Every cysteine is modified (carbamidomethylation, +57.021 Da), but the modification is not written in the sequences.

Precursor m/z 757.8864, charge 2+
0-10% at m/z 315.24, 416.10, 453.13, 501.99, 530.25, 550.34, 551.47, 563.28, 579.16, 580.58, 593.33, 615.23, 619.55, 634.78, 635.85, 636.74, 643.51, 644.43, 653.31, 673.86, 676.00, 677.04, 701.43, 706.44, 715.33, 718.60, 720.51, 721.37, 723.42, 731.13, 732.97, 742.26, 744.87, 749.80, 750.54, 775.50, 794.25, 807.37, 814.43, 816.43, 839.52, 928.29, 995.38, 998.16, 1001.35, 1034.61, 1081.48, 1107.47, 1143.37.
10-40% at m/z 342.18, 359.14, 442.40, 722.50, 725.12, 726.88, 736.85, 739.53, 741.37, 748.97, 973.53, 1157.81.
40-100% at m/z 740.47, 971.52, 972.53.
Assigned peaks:
563.28	y4
775.50	y6 +VL
971.52	y8 +PV
550.34	y9²⁺ +K
643.51	y11²⁺ +EG
359.14	b3 +NDE
416.10	b4 +G
740.47	b7 +KPV
839.52	b8 +V
342.18	b3-NH3
722.50	b7-H2O
748.97	p-H2O²⁺
741.37	b7 13C
972.53	y8 13C
First choice: NDEGKPVVLECVR
Confidence in the match: confident
Calculated mass: 1513.7559 Da
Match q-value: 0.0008
Neutral mass: 1513.758 Da

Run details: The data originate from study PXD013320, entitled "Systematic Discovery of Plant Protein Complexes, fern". The sample was obtained from Ceratopteris richardii. Experimental condition: run type: fraction series; material: frond extract; extract: native extract, size exclusion chromatography. Protease for the digest: trypsin. The instrument in this experiment was Orbitrap Fusion. Fragment masses are of low resolution, good to about 0.5 m/z.